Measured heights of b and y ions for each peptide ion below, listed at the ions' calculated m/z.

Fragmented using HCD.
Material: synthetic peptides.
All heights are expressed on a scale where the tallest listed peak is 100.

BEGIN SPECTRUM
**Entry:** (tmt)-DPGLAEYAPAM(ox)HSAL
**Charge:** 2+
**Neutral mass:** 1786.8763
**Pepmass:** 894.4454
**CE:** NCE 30
132.102 (I=2) <y1>, 290.171 (I=1) <y3>, 345.197 (I=100) <b1>, 427.230 (I=39) <y4>, 442.250 (I=2) <b2>, 499.271 (I=5) <b3>, 574.265 (I=9) <y5>, 612.355 (I=19) <b4>,
645.302 (I=2) <y6>, 683.393 (I=18) <b5>, 742.355 (I=36) <y7>, 749.864 (I=22) <b12^2+>, 793.380 (I=39) <b13^2+>, 812.435 (I=47) <b6>, 828.898 (I=22) <b14^2+>, 975.498 (I=48) <b7>,
1046.536 (I=99) <b8>, 1143.588 (I=3) <b9>, 1176.535 (I=1) <y11>, 1214.625 (I=20) <b10>, 1361.661 (I=16) <b11>, 1443.694 (I=6) <y14>
END SPECTRUM

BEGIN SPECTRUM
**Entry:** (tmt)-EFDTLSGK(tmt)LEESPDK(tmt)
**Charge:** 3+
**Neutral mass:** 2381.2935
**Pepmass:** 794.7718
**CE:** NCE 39
294.681 (I=1) <y3^2+>, 359.213 (I=46) <b1>, 376.276 (I=100) <y1>, 491.303 (I=5) <y2>, 506.281 (I=11) <b2>, 588.355 (I=39) <y3>, 621.308 (I=61) <b3>, 668.879 (I=17) <b8^2+>,
675.387 (I=26) <y4>, 702.411 (I=2) <y8^2+>, 722.356 (I=17) <b4>, 725.421 (I=7) <b9^2+>, 730.922 (I=6) <y9^2+>, 774.438 (I=8) <y10^2+>, 789.943 (I=13) <b10^2+>, 804.430 (I=12) <y5>,
830.980 (I=3) <y11^2+>, 835.440 (I=9) <b5>, 854.464 (I=11) <b11^2+>, 881.504 (I=13) <y12^2+>, 897.980 (I=6) <b12^2+>, 922.472 (I=7) <b6>, 933.473 (I=11) <y6>, 939.017 (I=3) <y13^2+>,
979.493 (I=3) <b7>, 1004.020 (I=11) <b14^2+>, 1012.551 (I=6) <y14^2+>, 1046.557 (I=8) <y7>
END SPECTRUM

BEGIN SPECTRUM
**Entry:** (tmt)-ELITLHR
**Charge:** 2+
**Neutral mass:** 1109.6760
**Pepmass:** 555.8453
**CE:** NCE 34
175.119 (I=100) <y1>, 312.178 (I=4) <y2>, 359.213 (I=25) <b1>, 376.742 (I=3) <y6^2+>, 425.262 (I=4) <y3>, 468.789 (I=9) <b6^2+>, 472.297 (I=16) <b2>, 585.381 (I=18) <b3>,
639.394 (I=6) <y5>, 686.429 (I=33) <b4>, 752.478 (I=16) <y6>, 799.513 (I=34) <b5>, 936.572 (I=15) <b6>
END SPECTRUM

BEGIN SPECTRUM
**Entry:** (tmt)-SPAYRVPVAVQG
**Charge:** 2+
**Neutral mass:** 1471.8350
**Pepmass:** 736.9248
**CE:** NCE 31
204.098 (I=33) <y2>, 317.202 (I=100) <b1>, 550.327 (I=17) <b8^2+>, 585.845 (I=33) <b9^2+>, 635.379 (I=67) <b10^2+>, 699.409 (I=100) <b11^2+>, 1156.647 (I=67) <y11>
END SPECTRUM

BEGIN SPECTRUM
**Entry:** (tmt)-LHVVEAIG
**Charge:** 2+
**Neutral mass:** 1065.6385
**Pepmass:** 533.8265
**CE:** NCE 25
189.123 (I=4) <y2>, 339.729 (I=6) <b4^2+>, 404.250 (I=30) <b5^2+>, 439.768 (I=100) <b6^2+>, 480.313 (I=2) <b2>, 496.311 (I=7) <b7^2+>, 579.382 (I=4) <b3>, 678.450 (I=4) <b4>,
807.493 (I=3) <b5>, 878.530 (I=8) <b6>
END SPECTRUM

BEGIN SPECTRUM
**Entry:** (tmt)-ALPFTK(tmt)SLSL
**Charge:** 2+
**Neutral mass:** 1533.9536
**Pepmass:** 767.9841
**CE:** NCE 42
219.134 (I=1) <y2>, 301.207 (I=100) <b1>, 414.291 (I=45) <b2>, 511.344 (I=2) <b3>, 558.863 (I=4) <b6^2+>, 602.379 (I=5) <b7^2+>, 658.413 (I=4) <b4>, 658.921 (I=1) <b8^2+>,
702.437 (I=2) <b9^2+>, 759.460 (I=3) <b5>, 776.508 (I=6) <y5>, 877.556 (I=4) <y6>, 1024.624 (I=2) <y7>, 1121.677 (I=11) <y8>, 1234.761 (I=2) <y9>
END SPECTRUM

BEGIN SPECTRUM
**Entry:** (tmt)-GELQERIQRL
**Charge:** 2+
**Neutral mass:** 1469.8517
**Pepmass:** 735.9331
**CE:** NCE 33
287.192 (I=1) <b1>, 288.203 (I=2) <y2>, 416.234 (I=7) <b2>, 471.778 (I=3) <y7^2+>, 528.320 (I=13) <y8^2+>, 592.335 (I=3) <b8^2+>, 592.841 (I=3) <y9^2+>, 657.377 (I=9) <b4>,
670.386 (I=100) <b9^2+>, 685.447 (I=14) <y5>, 786.419 (I=13) <b5>, 942.521 (I=4) <b6>, 1055.605 (I=3) <b7>, 1183.663 (I=3) <b8>, 1184.675 (I=2) <y9>
END SPECTRUM